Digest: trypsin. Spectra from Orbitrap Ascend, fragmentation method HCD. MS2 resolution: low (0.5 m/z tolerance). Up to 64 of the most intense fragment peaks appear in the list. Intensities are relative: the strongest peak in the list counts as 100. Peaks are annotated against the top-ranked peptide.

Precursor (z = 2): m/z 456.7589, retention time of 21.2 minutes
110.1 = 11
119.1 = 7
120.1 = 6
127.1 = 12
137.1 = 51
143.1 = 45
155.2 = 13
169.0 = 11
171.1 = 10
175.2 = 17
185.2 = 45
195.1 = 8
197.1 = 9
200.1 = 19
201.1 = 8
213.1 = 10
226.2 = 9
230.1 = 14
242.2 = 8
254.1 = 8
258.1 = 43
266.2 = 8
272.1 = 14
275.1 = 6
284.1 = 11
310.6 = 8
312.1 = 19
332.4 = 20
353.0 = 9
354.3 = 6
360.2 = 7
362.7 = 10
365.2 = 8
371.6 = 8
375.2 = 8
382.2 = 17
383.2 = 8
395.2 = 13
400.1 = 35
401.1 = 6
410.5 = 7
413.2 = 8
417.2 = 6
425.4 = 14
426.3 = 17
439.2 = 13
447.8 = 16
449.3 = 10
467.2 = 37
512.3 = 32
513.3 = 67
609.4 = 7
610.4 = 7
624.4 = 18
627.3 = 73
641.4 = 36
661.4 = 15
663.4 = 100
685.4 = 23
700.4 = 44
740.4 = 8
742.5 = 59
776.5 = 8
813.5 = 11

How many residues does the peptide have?
8 residues.

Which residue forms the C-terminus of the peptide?
R, arginine.

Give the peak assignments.
* 513.3 = y4
* 742.5 = y6
* 143.1 = a2
* 185.2 = y1
* 641.4 = y5
* 400.1 = y3 or b4
* 624.4 = b6-NH3 or y5-NH3
* 382.2 = b4-H2O or y3-H2O
* 447.8 = precursor-H2O++
* 272.1 = y2 or b3
* 171.1 = b2
* 371.6 = y6++

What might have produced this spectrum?
GLTQIQSR(+10.01)
Probability: 99%

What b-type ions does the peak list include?
b2.

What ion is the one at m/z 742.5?
m/z 742.5 is assigned as y6, that is, the last 6 residues (TQIQSR), charge 1+.

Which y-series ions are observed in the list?
y1, y4, y5 and y6.